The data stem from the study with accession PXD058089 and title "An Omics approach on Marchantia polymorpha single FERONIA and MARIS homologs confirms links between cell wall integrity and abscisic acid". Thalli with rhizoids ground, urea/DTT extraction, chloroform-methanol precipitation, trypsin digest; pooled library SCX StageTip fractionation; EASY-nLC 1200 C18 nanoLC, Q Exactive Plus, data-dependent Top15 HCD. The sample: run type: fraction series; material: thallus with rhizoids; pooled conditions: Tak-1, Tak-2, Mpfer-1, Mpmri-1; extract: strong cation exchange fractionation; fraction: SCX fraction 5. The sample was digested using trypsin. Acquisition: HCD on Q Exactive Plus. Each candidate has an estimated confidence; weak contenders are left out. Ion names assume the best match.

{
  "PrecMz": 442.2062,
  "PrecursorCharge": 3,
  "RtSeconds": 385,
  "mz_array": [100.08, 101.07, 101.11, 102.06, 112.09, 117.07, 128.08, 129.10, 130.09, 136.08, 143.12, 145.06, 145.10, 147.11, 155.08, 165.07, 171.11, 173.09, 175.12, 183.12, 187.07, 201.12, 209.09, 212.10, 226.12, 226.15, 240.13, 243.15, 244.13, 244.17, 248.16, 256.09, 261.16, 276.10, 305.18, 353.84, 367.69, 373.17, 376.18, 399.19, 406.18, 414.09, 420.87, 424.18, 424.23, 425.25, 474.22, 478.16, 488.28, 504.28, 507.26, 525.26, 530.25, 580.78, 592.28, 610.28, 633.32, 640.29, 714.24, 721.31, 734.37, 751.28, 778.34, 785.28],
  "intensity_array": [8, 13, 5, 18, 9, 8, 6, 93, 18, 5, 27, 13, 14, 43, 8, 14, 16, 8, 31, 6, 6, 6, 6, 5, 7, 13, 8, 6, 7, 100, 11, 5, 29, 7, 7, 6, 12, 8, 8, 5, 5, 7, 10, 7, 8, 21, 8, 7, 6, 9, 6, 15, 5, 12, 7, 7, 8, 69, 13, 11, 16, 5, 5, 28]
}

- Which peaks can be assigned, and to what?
  y1 +K: 147.11
y2 +N: 261.16
y3 +D: 376.18
y4 +K: 504.28
y5 +E: 633.32
y6 +T: 734.37
y6++: 367.69
y7++ +I: 424.23
y9++ +SD: 525.26
b2 +M[Oxidation]Q: 276.10
b4 +SD: 478.16
y1-H2O: 129.10
y1-NH3: 130.09
y2-NH3: 244.13
y10-NH3++: 580.78
b2-CH4SO: 212.10
p-CH4SO+++: 420.87
int. EKD: 373.17
int. TEKD: 474.22
Q immonium: 101.07
K immonium: 101.11
E immonium: 102.06

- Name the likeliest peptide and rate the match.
  1. M[Oxidation]QSDITEKDNK (99%)

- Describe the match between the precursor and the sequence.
  By calculation the m/z is 442.2065, which means an error of -0.7 ppm.